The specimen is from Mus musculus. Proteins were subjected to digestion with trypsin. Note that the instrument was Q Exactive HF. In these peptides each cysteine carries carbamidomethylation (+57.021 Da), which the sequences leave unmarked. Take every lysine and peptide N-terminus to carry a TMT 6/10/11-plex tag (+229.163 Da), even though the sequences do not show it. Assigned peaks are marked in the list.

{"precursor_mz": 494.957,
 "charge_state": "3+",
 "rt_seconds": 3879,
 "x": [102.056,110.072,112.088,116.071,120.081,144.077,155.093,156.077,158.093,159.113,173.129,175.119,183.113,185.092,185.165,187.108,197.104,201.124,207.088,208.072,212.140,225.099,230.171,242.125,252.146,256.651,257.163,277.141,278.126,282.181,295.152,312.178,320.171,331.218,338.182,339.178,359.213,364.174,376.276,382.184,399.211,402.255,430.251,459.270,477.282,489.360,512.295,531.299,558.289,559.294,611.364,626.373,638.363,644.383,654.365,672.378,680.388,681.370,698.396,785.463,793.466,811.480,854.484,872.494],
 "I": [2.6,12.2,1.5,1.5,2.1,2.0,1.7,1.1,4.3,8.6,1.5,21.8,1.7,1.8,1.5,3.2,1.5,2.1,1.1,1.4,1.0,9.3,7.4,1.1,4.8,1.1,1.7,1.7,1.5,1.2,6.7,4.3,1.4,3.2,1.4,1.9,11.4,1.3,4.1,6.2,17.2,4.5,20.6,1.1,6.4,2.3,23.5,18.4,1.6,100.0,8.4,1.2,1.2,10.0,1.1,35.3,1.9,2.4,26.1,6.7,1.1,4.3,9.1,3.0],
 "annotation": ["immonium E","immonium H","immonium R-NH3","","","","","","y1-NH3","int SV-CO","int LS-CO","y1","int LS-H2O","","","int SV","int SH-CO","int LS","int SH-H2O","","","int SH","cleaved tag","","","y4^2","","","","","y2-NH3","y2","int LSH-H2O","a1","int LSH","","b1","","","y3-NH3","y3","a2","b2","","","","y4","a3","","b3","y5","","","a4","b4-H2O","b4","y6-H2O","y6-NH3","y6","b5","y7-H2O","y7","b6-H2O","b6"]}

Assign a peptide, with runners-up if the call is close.
- EAEILSVLSHR - 99%

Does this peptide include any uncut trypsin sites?
None were missed.

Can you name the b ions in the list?
b1, b2, b3, b4, b5 and b6.

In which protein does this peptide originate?
Mitogen-activated protein kinase kinase kinase 20 (Map3k20, Q9ESL4), residues 53 to 63.

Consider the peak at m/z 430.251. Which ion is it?
It is b2 at m/z 430.251: the first 2 residues (EA), charge 1+.